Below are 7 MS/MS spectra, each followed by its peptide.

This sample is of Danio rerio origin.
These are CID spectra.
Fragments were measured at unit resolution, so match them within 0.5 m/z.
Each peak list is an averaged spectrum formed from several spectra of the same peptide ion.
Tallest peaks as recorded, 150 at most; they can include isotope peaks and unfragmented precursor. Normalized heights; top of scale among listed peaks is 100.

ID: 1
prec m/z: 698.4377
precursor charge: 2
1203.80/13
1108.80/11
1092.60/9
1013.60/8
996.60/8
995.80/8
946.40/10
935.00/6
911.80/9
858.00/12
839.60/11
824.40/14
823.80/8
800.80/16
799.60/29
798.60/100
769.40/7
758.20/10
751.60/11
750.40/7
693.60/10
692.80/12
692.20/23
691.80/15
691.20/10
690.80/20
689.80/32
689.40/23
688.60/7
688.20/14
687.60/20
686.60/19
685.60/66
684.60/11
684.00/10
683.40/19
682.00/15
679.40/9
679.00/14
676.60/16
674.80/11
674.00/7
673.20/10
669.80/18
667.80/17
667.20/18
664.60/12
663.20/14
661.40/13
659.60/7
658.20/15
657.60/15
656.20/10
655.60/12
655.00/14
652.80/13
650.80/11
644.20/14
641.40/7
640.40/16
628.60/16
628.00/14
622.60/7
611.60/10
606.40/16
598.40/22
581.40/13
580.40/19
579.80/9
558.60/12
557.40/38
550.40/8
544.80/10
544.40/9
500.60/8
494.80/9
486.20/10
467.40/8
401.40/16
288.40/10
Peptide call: IAAQTILGAGVLLR
Match confidence: 0.99
Also possible: -
Molecular formula: C63H114N18O17
Monoisotopic mass: 1394.8609 Da
Annotation:
ion	m/z
y2+	288.40
y3+	401.40
y5+	557.40
y6+	628.60
y7+	685.60
y8+	798.60
y9+	911.80
b6+	598.40
b9+	839.60
b12+	1108.80
b5-H2O+	467.40
b6-H2O+	580.40
b8-H2O+	750.40
b13-H2O+	1203.80
precursor-H2O++	689.80
y5+ isotope	558.60
y7+ isotope	686.60
y8+ isotope	799.60

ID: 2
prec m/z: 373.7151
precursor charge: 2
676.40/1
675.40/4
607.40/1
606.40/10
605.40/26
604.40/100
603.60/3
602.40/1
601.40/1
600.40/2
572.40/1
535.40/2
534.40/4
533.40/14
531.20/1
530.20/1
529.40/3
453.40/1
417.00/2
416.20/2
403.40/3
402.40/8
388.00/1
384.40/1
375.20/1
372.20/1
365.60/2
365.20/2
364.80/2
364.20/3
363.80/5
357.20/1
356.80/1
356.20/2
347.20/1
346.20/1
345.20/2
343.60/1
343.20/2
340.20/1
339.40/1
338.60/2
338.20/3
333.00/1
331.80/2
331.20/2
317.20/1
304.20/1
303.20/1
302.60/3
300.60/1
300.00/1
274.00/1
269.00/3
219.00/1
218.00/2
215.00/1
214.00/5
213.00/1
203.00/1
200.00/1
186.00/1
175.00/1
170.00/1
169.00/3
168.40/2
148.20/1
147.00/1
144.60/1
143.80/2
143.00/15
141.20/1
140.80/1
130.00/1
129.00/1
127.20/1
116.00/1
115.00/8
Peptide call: AAAMAIAK
Match confidence: 0.99
Also possible: -
Molecular formula: C32H59N9O9S
Monoisotopic mass: 745.4156 Da
Annotation:
ion	m/z
y3+	331.20
y4+	402.40
y5+	533.40
y6+	604.40
y7+	675.40
y7++	338.20
b2+	143.00
b3+	214.00
b4+	345.20
b6+	529.40
b7+	600.40
a2+	115.00
y4+ isotope	403.40
y5+ isotope	534.40
b7+ isotope	601.40
y6+ isotope	605.40
y7+ isotope	676.40

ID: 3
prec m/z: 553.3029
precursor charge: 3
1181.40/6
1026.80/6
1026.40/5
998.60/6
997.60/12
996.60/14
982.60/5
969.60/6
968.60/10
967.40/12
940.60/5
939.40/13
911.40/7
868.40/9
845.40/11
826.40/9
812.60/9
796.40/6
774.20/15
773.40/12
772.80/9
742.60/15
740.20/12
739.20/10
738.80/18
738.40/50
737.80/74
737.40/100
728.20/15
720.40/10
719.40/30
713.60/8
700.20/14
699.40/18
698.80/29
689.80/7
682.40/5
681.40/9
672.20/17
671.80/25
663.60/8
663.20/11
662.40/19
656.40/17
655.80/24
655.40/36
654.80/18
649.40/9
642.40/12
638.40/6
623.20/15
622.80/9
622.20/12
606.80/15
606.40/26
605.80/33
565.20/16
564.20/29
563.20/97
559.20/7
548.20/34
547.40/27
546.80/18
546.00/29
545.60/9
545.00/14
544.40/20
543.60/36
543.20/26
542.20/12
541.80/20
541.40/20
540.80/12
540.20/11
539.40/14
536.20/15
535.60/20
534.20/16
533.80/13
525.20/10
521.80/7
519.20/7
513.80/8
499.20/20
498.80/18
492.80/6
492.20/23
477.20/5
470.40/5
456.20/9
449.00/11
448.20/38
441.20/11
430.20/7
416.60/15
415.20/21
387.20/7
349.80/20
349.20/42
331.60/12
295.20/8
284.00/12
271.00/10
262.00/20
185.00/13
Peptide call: IAMVKPADLGVDVSSR
Match confidence: 0.99
Also possible: -
Molecular formula: C71H124N20O23S
Monoisotopic mass: 1656.8869 Da
Annotation:
ion	m/z
y2+	262.00
y3+	349.20
y4+	448.20
y5+	563.20
y6+	662.40
y7+	719.40
y8++	416.60
y13++	671.80
y14++	737.40
y15++	772.80
b2+	185.00
b4+	415.20
b5+	543.20
b8+	826.40
b9+	939.40
b9++	470.40
b10+	996.60
b10++	498.80
b11++	548.20
b12++	605.80
b13++	655.40
b14++	698.80
b15++	742.60
y4-H2O+	430.20
b5-H2O+	525.20
b14-H2O++	689.80
a4+	387.20
y12++ or b6-H2O+	622.20
precursor-H2O+++	547.40
y5+ isotope	564.20
y7+ isotope	720.40
b9+ isotope	940.60

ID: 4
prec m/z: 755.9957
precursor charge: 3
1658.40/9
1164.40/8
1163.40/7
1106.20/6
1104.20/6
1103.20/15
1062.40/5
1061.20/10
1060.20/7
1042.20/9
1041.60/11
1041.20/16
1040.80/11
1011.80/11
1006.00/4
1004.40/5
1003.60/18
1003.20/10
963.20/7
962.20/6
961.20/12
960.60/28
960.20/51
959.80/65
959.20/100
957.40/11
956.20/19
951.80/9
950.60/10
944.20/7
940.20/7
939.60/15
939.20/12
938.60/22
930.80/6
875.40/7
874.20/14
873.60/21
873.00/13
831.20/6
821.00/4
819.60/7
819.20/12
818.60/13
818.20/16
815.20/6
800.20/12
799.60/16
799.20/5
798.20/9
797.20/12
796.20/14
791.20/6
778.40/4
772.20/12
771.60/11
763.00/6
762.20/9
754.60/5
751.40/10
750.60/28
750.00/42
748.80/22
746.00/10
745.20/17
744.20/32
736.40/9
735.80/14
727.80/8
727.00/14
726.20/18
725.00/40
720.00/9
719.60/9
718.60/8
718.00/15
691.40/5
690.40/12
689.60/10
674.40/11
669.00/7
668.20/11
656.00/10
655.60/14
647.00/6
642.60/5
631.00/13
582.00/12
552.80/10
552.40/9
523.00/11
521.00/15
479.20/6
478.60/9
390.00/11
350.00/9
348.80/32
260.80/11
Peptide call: NAYPGQISSNMFC[Carbamidomethyl]AGFMEGGK
Match confidence: 0.99
Also possible: -
Molecular formula: C97H144N26O31S3
Monoisotopic mass: 2264.9653 Da
Annotation:
ion	m/z
y4+	390.00
y5+	521.00
y6+	668.20
y7+	725.00
y8+	796.20
y9+	956.20
y9++	478.60
y10+	1103.20
y13++	718.00
y15++	818.20
y18++	959.20
y19++	1041.20
b3+	348.80
b6+	631.00
b7+	744.20
b8+	831.20
b11+	1163.40
b11++	582.00
b12++	655.60
b13++	735.80
b14++	771.60
b15++	799.60
b17++	938.60
b18++	1003.20
b20++	1060.20
y3+ or y5++	260.80
b14-H2O++ or y14++	762.20
precursor-H2O+++	750.00
b7+ isotope	745.20
y10+ isotope	1104.20

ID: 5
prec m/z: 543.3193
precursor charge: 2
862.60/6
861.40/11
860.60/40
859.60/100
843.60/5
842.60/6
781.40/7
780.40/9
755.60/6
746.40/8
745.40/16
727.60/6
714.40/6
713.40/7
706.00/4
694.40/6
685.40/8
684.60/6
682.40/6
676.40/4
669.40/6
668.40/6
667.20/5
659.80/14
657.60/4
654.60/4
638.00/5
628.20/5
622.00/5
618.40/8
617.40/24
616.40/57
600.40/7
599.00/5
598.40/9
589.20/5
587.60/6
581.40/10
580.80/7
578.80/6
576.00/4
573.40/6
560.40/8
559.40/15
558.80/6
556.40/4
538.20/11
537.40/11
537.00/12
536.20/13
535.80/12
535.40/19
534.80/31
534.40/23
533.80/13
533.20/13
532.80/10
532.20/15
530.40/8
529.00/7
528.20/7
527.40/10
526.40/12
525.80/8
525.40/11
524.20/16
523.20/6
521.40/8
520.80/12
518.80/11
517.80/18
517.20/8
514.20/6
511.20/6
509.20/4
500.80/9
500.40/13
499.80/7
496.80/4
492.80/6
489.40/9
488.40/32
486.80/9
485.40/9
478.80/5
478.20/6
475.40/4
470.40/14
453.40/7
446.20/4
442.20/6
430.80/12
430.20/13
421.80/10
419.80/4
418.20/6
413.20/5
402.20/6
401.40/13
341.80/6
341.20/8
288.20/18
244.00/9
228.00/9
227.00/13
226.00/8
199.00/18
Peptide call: IINEGASILR
Match confidence: 0.99
Also possible: -
Molecular formula: C47H84N14O15
Monoisotopic mass: 1084.6241 Da
Annotation:
ion	m/z
y2+	288.20
y3+	401.40
y4+	488.40
y5+	559.40
y6+	616.40
y7+	745.40
y8+	859.60
b3+	341.20
b4+	470.40
b6+	598.40
b7+	685.40
b4-NH3+	453.40
b6-NH3+	581.40
b7-NH3+	668.40
b8-H2O+	780.40
precursor-H2O++	534.40
y4+ isotope	489.40
y6+ isotope	617.40
y7+ isotope	746.40
y8+ isotope	860.60

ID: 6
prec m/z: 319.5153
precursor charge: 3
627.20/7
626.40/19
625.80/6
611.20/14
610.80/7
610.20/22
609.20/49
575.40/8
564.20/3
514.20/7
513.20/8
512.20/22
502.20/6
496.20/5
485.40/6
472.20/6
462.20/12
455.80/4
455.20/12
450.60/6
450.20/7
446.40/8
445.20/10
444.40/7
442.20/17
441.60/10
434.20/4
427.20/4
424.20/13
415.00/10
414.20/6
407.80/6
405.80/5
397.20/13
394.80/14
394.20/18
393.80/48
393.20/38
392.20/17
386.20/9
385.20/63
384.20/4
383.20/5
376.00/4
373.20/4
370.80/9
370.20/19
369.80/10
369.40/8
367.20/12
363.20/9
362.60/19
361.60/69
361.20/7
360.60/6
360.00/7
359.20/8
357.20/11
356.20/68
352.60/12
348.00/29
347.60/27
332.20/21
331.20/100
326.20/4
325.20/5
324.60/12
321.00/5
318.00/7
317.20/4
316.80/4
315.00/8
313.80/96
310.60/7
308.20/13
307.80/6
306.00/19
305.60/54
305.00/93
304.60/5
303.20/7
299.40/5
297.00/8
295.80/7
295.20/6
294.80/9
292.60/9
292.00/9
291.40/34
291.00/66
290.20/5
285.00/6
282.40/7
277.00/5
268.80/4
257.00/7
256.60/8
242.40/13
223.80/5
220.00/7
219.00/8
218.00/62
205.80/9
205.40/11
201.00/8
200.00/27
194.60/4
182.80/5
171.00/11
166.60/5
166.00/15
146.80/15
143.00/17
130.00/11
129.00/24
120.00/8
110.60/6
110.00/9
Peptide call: GLHFGNLAK
Match confidence: 0.99
Also possible: -
Molecular formula: C44H69N13O11
Monoisotopic mass: 955.5240 Da
Annotation:
ion	m/z
y2+	218.00
y3+	331.20
y4+	445.20
y5+	502.20
y7++	393.80
b2+	171.00
b3+	308.20
b4+	455.20
b5+	512.20
b6+	626.40
b7++	370.20
a2+	143.00
Imm-H	110.00
Imm-F	120.00
b5+ isotope	513.20

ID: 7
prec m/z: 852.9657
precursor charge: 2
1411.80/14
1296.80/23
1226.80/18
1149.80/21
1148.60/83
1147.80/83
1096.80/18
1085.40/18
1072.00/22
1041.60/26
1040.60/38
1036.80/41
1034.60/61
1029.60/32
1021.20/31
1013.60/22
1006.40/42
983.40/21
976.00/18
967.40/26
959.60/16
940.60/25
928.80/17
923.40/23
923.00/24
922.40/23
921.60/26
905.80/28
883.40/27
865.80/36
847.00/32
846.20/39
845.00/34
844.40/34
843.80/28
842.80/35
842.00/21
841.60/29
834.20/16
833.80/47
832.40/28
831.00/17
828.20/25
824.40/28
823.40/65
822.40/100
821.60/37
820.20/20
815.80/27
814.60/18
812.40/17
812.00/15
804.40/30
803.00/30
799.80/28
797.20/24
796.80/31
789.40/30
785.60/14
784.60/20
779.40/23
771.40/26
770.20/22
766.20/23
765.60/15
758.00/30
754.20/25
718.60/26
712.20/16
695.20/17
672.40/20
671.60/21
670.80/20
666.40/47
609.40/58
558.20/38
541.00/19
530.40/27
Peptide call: LPM[Oxidation]SIIIVGVGEADFK
Match confidence: 0.99
Also possible: -
Molecular formula: C78H129N17O23S
Monoisotopic mass: 1703.9168 Da
Annotation:
ion	m/z
y5+	609.40
y6+	666.40
y7+	765.60
y8+	822.40
y9+	921.60
y10+	1034.60
y11+	1147.80
y15++	796.80
b5+	558.20
b6+	671.60
b7+	784.60
b8+	883.40
b9+	940.60
b11+	1096.80
b13+	1296.80
b14+	1411.80
a5+	530.40
precursor-H2O++	844.40
y8+ isotope	823.40